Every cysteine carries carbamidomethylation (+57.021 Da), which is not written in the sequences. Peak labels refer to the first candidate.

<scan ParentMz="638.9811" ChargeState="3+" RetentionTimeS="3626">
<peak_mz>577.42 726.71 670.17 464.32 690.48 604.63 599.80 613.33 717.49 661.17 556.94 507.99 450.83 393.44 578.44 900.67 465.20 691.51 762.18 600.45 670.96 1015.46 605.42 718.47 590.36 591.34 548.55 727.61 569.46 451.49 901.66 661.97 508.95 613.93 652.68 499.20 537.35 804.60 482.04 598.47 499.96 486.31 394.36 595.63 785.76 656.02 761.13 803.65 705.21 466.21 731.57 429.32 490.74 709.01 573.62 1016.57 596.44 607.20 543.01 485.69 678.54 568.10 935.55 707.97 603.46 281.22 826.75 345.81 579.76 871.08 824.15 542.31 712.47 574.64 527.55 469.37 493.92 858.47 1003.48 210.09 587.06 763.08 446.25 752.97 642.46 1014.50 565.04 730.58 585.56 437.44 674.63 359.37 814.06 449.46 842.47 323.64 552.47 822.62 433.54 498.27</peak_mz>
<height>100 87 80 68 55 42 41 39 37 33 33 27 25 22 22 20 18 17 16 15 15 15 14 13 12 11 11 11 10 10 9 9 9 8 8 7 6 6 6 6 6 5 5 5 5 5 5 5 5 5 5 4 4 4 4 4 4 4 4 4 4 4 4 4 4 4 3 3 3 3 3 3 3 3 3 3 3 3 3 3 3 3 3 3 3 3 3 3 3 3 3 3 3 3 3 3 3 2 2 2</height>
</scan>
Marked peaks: 450.83 [y7^2] | 451.49 [b8^2] | 464.32 [y3] | 465.20 [y3+i] | 486.31 [b4] | 507.99 [y8^2] | 556.94 [b10^2] | 577.42 [y4] | 578.44 [y4+i] | 599.80 [y10^2] | 613.33 [b11^2] | 670.17 [b12^2] | 690.48 [y5] | 691.51 [y5+i] | 717.49 [b6 or b13-18^2] | 726.71 [b13^2] | 762.18 [b14^2] | 803.65 [y6] | 900.67 [y7] | 901.66 [y7+i] | 1015.46 [b9] | 1016.57 [b9+i]
Plausible peptides:
* HQGYCAPSNPLLLAW[Dioxidation]R (highly likely)
Modified residues: dioxidation on W15; Monoisotopic mass: 1913.9207 Da; Bonds covered: 9 of 15; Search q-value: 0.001; Order not fixed by the main ion series: H1-Y4, C5-A6, P7-S8, W15-R16

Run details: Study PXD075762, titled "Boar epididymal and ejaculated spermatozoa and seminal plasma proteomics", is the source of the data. The sample was obtained from Sus scrofa domesticus. The sample: strain: Pietrain; material: ejaculated spermatozoa; health: mature fertile; fraction: gel band 3; extract: SDS extraction, SDS-PAGE in-gel tryptic digest. The digesting enzyme was trypsin. Fragment spectra were generated by CID and measured on LTQ Orbitrap Velos. Expect fragment mass errors of up to 0.5 m/z.